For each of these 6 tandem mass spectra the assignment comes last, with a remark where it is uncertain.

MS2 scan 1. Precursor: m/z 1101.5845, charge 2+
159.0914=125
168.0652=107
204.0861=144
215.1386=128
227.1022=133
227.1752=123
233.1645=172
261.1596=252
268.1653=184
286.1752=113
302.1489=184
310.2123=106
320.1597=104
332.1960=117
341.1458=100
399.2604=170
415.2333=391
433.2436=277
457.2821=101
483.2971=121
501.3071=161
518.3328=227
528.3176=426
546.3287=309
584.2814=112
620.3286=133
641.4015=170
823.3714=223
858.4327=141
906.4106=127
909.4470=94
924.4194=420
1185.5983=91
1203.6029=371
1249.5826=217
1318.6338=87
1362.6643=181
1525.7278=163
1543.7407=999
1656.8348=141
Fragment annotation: {"y5": 620.33, "y7 +HT": 858.43, "y10 +PTF": 1203.60, "y11 +D": 1318.63, "y13 +PQ": 1543.74, "y14 +L": 1656.83, "b2 +LF": 261.16, "b3 +A": 332.20, "b4 +T": 433.24, "b5 +L": 546.33, "y10-H2O": 1185.60, "y13-H2O": 1525.73, "b4-H2O": 415.23, "b5-H2O": 528.32, "b6-H2O": 641.40, "a2": 233.16, "a5": 518.33, "internal TL": 215.14, "internal LL": 227.18, "internal ATL-H2O": 268.17, "internal ATL": 286.18, "internal FAT-H2O": 302.15, "internal FAT": 320.16, "internal PQD": 341.15, "internal ATLL": 399.26, "internal PTFHT": 584.28}
Best hit: LFATLLPQDPTFHTPLDLY
ID confidence: 99%
Precursor mass error: +6.2 ppm

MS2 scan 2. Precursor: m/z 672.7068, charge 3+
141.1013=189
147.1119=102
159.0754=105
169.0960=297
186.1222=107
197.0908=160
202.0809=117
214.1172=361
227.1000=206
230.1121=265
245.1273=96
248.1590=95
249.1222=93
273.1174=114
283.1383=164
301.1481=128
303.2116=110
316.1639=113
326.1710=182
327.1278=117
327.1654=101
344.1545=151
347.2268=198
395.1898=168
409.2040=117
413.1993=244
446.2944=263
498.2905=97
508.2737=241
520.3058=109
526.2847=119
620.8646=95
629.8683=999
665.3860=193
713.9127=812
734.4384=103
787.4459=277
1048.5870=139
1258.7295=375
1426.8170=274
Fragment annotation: {"y1 +K": 147.11, "y2 +T": 248.16, "y8": 1048.59, "y10 +PI": 1258.73, "y10++": 629.87, "y11++ +A": 665.39, "y12 +P": 1426.82, "y12++": 713.91, "y13++ +F": 787.45, "b2 +VN": 214.12, "b3 +S": 301.15, "y10-H2O++": 620.86, "b2-NH3": 197.09, "b3-H2O": 283.14, "a2": 186.12, "internal PA-CO": 141.10, "internal SA": 159.08, "internal PA": 169.10, "internal NS": 202.08, "internal SAA": 230.11, "internal FP": 245.13, "internal NSA": 273.12, "internal AFP": 316.16, "internal NSAA": 344.15, "internal PAPIE": 508.27}
Best hit: VNSAAFPAPIEKTISK(glut)TK
ID confidence: 45%
Next best: VNSAAFPAPIEK(glut)TISKTK (prob. 40%); something else (prob. 15%)
Positional isomers that this scan does not fully resolve.

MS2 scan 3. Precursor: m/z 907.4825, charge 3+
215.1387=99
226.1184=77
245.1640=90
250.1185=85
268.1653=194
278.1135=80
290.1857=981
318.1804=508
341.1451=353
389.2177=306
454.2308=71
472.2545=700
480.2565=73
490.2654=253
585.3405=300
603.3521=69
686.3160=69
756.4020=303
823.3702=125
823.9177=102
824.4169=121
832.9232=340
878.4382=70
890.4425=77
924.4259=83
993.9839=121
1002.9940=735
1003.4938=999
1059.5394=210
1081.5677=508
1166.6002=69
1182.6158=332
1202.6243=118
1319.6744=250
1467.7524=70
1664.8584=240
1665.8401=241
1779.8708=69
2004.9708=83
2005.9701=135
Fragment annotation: {"y4": 480.26, "y6 +LY": 756.40, "y9 +PLD": 1081.57, "y10 +T": 1182.62, "y11 +H": 1319.67, "y14 +PTF": 1664.86, "y14++": 832.92, "y15 +D": 1779.87, "y15++": 890.44, "y17 +PQ": 2004.97, "y17++": 1002.99, "y18++ +L": 1059.54, "y20++ +TL": 1166.60, "b2 +(cam)-LF": 318.18, "b3 +A": 389.22, "b4 +T": 490.27, "b5 +L": 603.35, "y14-H2O++": 823.92, "y14-NH3++": 824.42, "y17-H2O++": 993.98, "b4-H2O": 472.25, "b5-H2O": 585.34, "a2": 290.19, "internal TL": 215.14, "internal PQ": 226.12, "internal PQD": 341.15, "internal LPQD": 454.23, "internal PQDPTF": 686.32, "y17++ M+1": 1003.49, "y17 M+1": 2005.97}
Best hit: (cam)-LFATLLPQDPTFHTPLDLYAYAR
ID confidence: 40%
Next best: something else (prob. 60%)

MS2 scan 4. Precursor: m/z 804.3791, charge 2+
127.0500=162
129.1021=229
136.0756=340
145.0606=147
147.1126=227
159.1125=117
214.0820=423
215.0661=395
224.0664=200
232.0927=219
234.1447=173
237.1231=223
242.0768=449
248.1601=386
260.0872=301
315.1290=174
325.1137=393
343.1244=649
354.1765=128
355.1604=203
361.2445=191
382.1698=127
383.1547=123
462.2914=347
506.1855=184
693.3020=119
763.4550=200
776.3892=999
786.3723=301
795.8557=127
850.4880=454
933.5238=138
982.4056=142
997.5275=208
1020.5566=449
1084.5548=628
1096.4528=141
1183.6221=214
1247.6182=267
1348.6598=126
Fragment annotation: {"y1 +K": 147.11, "y2 +T": 248.16, "y3 +L": 361.24, "y4 +T": 462.29, "y7 +STL": 763.46, "y8 +S": 850.49, "y9 +M(ox)": 997.53, "y10 +S": 1084.55, "y11 +Y": 1247.62, "y12 +T": 1348.66, "b2 +(cam)-DS": 260.09, "y1-H2O": 129.10, "y9-CH4SO": 933.52, "y10-CH4SO": 1020.56, "y11-CH4SO": 1183.62, "b2-H2O": 242.08, "b3-H2O": 343.12, "b4-H2O": 506.19, "a1": 145.06, "a2": 232.09, "prec-NH3++": 795.86, "Imm-Y": 136.08}
Best hit: (cam)-DSTYSM(ox)SSTLTLTK
ID confidence: 65%
Next best: D(cam)STYSM(ox)SSTLTLTK (prob. 5%); something else (prob. 30%)
Positional isomers that this scan does not fully resolve.

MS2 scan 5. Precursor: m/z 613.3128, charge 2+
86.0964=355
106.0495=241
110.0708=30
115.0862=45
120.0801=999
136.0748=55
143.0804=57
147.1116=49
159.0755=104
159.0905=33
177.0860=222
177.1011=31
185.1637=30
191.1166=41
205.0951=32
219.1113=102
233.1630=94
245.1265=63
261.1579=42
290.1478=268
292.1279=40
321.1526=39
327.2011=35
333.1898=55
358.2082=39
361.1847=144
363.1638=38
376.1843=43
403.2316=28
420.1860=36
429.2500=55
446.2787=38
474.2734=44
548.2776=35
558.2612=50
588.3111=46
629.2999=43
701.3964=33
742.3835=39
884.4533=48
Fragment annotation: {"y1 +S": 106.05, "y2 +A": 177.09, "b2 +AA": 143.08, "b3 +F": 290.15, "b4 +A": 361.18, "b5 +L": 474.27, "b7 +GG": 588.31, "b8 +L": 701.40, "y2-H2O": 159.08, "y4-H2O": 363.16, "b11-H2O": 884.45, "a2": 115.09, "a4": 333.19, "internal GF-CO": 177.10, "internal AF-CO": 191.12, "internal GF": 205.10, "internal AF": 219.11, "internal SGF": 292.13, "internal AFAL": 403.23, "Imm-L/I": 86.10, "Imm-F": 120.08}
Best hit: AAFALGGLGSGFAS
ID confidence: 99%
Precursor mass error: -2.3 ppm; Protein match: Multifunctional protein CAD (CAD, P27708); Taxon: Homo sapiens

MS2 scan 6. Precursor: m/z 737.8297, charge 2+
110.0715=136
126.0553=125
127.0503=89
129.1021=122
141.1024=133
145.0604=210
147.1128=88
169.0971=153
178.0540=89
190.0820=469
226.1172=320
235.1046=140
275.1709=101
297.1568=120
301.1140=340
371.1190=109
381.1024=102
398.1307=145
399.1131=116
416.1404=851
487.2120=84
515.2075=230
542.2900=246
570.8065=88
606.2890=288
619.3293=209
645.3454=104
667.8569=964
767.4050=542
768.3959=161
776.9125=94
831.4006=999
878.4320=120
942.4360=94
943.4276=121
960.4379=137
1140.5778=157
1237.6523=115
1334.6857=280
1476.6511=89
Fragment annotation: {"y1 +K": 147.11, "y3 +GA": 275.17, "y6 +PSM(ox)": 606.29, "y9 +PGA": 831.40, "y10 +E": 960.44, "b2 +(cam)-DQ": 301.11, "b3 +D": 416.14, "b4 +V": 515.21, "y1-H2O": 129.10, "y6-CH4SO": 542.29, "y9-CH4SO": 767.41, "y10-H2O": 942.44, "b3-H2O": 398.13, "b3-NH3": 399.11, "a1": 145.06, "a4": 487.21, "internal AP-CO": 141.10, "internal AP": 169.10, "internal PGA": 226.12}
Best hit: (cam)-DQDVEPGAPSM(ox)GAK
ID confidence: 50%
Next best: D(cam)QDVEPGAPSM(ox)GAK (prob. 15%); something else (prob. 35%)
Positional isomers that this scan does not fully resolve.

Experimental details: Proteins were subjected to digestion with trypsin. Which instrument and fragmentation? Q Exactive and HCD.